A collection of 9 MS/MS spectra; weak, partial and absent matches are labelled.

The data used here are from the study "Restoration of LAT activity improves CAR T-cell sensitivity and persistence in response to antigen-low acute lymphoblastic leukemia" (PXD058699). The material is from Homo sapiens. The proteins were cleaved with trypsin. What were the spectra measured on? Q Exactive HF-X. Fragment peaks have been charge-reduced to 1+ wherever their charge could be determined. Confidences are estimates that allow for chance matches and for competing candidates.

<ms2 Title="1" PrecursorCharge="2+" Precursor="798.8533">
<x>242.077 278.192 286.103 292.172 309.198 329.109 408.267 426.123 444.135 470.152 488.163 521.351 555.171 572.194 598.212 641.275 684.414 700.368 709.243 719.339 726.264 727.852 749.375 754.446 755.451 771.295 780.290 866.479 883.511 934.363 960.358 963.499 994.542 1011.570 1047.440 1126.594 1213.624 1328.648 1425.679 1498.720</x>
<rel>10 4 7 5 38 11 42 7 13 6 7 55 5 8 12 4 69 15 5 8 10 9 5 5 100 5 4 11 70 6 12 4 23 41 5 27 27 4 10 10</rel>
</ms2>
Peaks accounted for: 286.103 = b3-H3PO4; 292.172 = y2-NH3; 309.198 = y2; 408.267 = y3; 488.163 = b5-H3PO4; 521.351 = y4; 684.414 = y5; 755.451 = y6; 866.479 = y7-NH3; 883.511 = y7; 994.542 = y8-NH3; 1011.570 = y8; 1126.594 = y9; 1213.624 = y10; 1328.648 = y11
Best candidate: TS(+79.97)DSDQQAYLVQR(+6.02) 0.75; T(+79.97)SDSDQQAYLVQR(+6.02) 0.25
The site of the modification is ambiguous.
Measured neutral mass: 1595.692 Da

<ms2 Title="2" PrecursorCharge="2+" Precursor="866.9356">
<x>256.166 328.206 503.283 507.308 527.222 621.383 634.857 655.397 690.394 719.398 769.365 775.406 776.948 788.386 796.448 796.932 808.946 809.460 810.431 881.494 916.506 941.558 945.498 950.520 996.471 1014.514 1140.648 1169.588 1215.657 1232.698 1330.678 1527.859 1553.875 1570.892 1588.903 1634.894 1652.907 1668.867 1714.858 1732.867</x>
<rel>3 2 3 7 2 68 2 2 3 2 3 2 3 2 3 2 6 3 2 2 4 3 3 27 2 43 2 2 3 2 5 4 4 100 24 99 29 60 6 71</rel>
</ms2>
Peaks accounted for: 256.166 = b3; 328.206 = y2; 507.308 = y4-NH3; 621.383 = y5; 655.397 = b7-CH4SO; 690.394 = y6-H3PO4; 719.398 = b7; 788.386 = y6; 881.494 = b9-CH4SO; 916.506 = y8-H3PO4; 945.498 = b9; 996.471 = y8-H2O; 1014.514 = b10-H3PO4; 1232.698 = y11-H3PO4; 1330.678 = y11; 1732.867 = p
Best candidate: ALAM(+15.99)PGR(+6.02)PES(+79.97)PPVFR(+6.02) 0.90
Modifications: oxidation on M4, a heavy SILAC label on R7, phosphorylation on S10 and a heavy SILAC label on R15
Calculated monoisotopic mass: 1731.8570 Da
Precursor error: -0.2 ppm
Measured neutral mass: 1731.857 Da
Residues the ladder does not order: A1-A3, P5-R7, P8-E9, P11-V13, F14-R15

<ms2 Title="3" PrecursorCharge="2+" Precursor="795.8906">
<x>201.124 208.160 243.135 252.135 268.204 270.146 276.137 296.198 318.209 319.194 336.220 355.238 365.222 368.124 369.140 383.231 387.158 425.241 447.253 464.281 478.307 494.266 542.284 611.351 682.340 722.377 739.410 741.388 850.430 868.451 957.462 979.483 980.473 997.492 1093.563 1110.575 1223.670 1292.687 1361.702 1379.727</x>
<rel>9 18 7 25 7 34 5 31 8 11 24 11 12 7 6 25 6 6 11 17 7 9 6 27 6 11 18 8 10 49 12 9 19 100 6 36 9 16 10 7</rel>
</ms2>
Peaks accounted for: 201.124 = b2; 208.160 = y2; 243.135 = internal LE; 270.146 = b3-H3PO4; 276.137 = internal QF; 318.209 = y3-H2O; 319.194 = y3-NH3; 336.220 = y3; 368.124 = b3; 383.231 = b4-H3PO4; 447.253 = y4-NH3; 464.281 = y4; 611.351 = y5; 722.377 = y6-NH3; 739.410 = y6; 850.430 = y7-H2O; 868.451 = y7; 979.483 = y8-H2O; 980.473 = y8-NH3; 997.492 = y8; 1093.563 = y9-NH3; 1110.575 = y9; 1223.670 = y10; 1292.687 = y11-H3PO4; 1379.727 = y12-H3PO4
Best candidate: ISS(+79.97)LLEEQFQQGK(+4.03) 0.95
Modifications: phosphorylation on S3 and a SILAC label on K13
Calculated monoisotopic mass: 1589.7640 Da
Precursor error: +1.7 ppm
Measured neutral mass: 1589.767 Da
Residues the ladder does not order: I1-S2, G12-K13

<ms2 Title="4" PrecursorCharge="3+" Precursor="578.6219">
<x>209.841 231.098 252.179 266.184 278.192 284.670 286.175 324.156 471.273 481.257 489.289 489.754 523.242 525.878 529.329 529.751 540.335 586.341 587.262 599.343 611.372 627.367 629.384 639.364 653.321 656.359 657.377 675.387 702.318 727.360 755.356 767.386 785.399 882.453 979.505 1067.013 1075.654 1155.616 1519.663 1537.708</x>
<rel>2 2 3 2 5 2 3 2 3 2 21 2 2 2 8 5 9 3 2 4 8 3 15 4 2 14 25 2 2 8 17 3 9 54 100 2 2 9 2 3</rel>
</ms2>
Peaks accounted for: 278.192 = y2; 324.156 = internal PPE; 481.257 = y9-H2O(2+); 489.289 = b5-H3PO4; 586.341 = b6-H3PO4; 587.262 = b5; 656.359 = y6; 657.377 = b7-H3PO4; 727.360 = a7; 755.356 = b7; 767.386 = y7-H2O; 785.399 = y7; 882.453 = y8; 979.505 = y9
Best candidate: R(+6.02)VASS(+79.97)PAPPEGPSHPR(+6.02) 0.75; R(+6.02)VAS(+79.97)SPAPPEGPSHPR(+6.02) 0.25
The site of the modification is ambiguous.
Measured neutral mass: 1732.844 Da

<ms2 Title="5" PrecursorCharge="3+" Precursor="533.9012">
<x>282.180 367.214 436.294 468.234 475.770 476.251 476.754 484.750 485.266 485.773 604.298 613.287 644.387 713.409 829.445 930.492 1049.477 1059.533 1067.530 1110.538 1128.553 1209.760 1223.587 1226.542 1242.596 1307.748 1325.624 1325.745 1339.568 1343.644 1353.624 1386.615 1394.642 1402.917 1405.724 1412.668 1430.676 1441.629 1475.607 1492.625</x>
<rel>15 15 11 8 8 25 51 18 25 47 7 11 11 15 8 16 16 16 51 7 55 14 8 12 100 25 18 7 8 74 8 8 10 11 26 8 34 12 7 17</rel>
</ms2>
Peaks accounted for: 367.214 = y3; 829.445 = y7; 930.492 = y8; 1059.533 = y9; 1128.553 = y10-H2O; 1242.596 = y11-H2O; 1343.644 = y12-H2O; 1430.676 = y13-H3PO4
Best candidate: AS(+79.97)TNSETNR(+6.02)GESEK(+4.03) 0.35; AST(+79.97)NSETNR(+6.02)GESEK(+4.03) 0.30; ASTNS(+79.97)ETNR(+6.02)GESEK(+4.03) 0.25
The site of the modification is ambiguous.
Measured neutral mass: 1598.682 Da

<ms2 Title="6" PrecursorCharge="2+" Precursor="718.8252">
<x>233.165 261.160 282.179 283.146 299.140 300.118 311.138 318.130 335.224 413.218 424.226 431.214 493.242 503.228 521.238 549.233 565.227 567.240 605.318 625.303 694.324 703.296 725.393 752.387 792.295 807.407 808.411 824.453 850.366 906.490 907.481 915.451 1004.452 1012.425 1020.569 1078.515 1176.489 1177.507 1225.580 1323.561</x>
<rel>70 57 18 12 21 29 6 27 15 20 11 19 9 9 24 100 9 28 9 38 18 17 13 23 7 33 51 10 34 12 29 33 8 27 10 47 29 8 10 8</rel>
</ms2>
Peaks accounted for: 233.165 = a2; 261.160 = b2; 283.146 = internal FY-CO; 311.138 = internal FY; 335.224 = y3; 424.226 = b3; 605.318 = y6-H3PO4; 703.296 = y6; 752.387 = y7-H3PO4; 850.366 = y7; 915.451 = y8-H3PO4; 1004.452 = b8-H3PO4; 1078.515 = y9-H3PO4; 1176.489 = y9; 1225.580 = y10-H3PO4; 1323.561 = y10
Best candidate: IFYYFSNS(+79.97)PSK(+4.03) 0.80; IFYYFS(+79.97)NSPSK(+4.03) 0.20
The site of the modification is ambiguous.
Measured neutral mass: 1435.636 Da

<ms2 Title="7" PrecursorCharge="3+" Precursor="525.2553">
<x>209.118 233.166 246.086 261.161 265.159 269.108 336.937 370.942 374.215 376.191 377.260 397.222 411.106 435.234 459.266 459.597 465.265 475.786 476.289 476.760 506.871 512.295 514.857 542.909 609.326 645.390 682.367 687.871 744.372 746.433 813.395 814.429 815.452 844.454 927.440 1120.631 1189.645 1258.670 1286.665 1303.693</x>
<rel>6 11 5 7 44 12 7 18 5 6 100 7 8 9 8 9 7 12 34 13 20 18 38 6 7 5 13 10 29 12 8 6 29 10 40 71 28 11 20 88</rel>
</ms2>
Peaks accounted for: -
Best candidate: none found
Measured neutral mass: 1572.744 Da

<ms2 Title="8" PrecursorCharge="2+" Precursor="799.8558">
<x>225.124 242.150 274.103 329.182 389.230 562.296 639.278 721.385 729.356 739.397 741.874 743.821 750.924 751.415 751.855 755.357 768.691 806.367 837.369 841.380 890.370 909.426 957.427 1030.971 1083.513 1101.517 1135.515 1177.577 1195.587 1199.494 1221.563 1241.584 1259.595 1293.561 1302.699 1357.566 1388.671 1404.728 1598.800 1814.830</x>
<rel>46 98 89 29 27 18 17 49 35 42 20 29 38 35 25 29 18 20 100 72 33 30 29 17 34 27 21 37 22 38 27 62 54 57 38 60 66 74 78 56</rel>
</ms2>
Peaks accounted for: 225.124 = b2-NH3; 242.150 = b2; 329.182 = b3; 739.397 = y7-H3PO4; 837.369 = y7; 841.380 = b9-H2O; 1101.517 = y11-H3PO4; 1199.494 = y11; 1259.595 = y13-H3PO4; 1293.561 = y13-CH4SO; 1357.566 = y13
Best candidate: LQSAGSAM(+15.99)PTSSS(+79.97)FK(+4.03) 0.35; LQSAGSAM(+15.99)PTS(+79.97)SSFK(+4.03) 0.25; LQSAGSAM(+15.99)PTSS(+79.97)SFK(+4.03) 0.25; LQSAGSAM(+15.99)PT(+79.97)SSSFK(+4.03) 0.05
The site of the modification is ambiguous.
Measured neutral mass: 1597.697 Da

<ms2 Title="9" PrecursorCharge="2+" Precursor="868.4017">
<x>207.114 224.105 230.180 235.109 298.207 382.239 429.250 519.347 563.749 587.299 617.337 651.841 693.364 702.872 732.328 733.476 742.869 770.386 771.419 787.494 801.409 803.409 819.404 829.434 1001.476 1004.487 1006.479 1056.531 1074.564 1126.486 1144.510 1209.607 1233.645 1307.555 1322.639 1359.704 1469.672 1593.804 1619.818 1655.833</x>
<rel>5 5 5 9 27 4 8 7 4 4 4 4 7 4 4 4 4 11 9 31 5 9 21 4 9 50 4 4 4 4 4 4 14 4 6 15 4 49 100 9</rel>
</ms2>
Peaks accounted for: 207.114 = a2; 235.109 = b2; 298.207 = y2; 429.250 = y3; 563.749 = b10-H2O(2+); 617.337 = y10(2+); 651.841 = y11-H3PO4(2+); 732.328 = b6; 819.404 = p-H3PO4(2+); 1004.487 = y8; 1126.486 = b10-H2O; 1144.510 = b10; 1209.607 = b11-H3PO4; 1233.645 = y10; 1307.555 = b11
Best candidate: YATS(+79.97)PK(+4.03)PNNSYMFK(+4.03) 0.55; other 0.45
Measured neutral mass: 1734.789 Da